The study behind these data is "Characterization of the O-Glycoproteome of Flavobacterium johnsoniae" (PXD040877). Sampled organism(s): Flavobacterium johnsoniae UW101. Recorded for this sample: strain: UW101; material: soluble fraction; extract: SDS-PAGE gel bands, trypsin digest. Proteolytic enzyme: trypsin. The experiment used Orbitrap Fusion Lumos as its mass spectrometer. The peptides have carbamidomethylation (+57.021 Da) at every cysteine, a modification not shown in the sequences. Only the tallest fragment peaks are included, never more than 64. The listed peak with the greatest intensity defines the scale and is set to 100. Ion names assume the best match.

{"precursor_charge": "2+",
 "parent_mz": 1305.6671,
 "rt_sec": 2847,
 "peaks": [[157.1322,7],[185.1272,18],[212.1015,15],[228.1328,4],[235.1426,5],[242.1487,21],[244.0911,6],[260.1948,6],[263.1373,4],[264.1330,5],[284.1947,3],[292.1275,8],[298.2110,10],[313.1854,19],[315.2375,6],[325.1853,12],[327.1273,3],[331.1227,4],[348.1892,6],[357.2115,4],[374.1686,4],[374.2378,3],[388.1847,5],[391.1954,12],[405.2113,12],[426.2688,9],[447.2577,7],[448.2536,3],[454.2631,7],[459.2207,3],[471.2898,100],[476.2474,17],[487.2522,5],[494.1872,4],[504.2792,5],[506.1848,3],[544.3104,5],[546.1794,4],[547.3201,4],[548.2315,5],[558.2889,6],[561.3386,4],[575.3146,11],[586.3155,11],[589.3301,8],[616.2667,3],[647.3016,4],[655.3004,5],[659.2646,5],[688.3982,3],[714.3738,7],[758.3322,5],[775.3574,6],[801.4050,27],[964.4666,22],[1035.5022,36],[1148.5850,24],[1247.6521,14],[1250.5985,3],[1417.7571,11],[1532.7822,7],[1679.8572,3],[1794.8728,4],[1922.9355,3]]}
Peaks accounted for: y2 +IK at 260.1948, y3 +N at 374.2378, y4 +P at 471.2898, y5 +D at 586.3155, y6 +Q at 714.3738, y7 +S at 801.4050, y8 +Y at 964.4666, y9 +A at 1035.5022, y10 +I at 1148.5850, y11 +V at 1247.6521, y13 +GL at 1417.7571, y14 +D at 1532.7822, y15 +F at 1679.8572, y16 +D at 1794.8728, y17 +Q at 1922.9355, b2 +IA at 185.1272, b3 +L at 298.2110, b4 +Q at 426.2688, b5 +Y at 589.3301, b6 +V at 688.3982, b11 at 1250.5985, y3-NH3 at 357.2115, y4-NH3 at 454.2631, a2 at 157.1322, a5 at 561.3386, PN internal at 212.1015, VQ internal at 228.1328, YV-CO internal at 235.1426, LQ internal at 242.1487, QD internal at 244.0911, YV internal at 263.1373, QY-CO internal at 264.1330, VIA internal at 284.1947, QY internal at 292.1275, ALQ internal at 313.1854, PNI internal at 325.1853, DPN internal at 327.1273, SQD internal at 331.1227, IAY internal at 348.1892, QYV internal at 391.1954, LQY internal at 405.2113, VIAY internal at 447.2577, ALQY internal at 476.2474, YSQD internal at 494.1872, LQYV internal at 504.2792, QDFD internal at 506.1848
Call: IALQYVQDFDGLVIAYSQDPNIK
Confidence: firm, 99%
Other contenders: none in contention
PTMs: none | Intensity explained: 86% | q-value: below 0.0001 | Protein: Amidohydrolase (Fjoh_2449, A5FH47) | Species: Flavobacterium johnsoniae | Observed mass: 2609.320 Da | Stretches of unproven order: I1-A2, I22-K23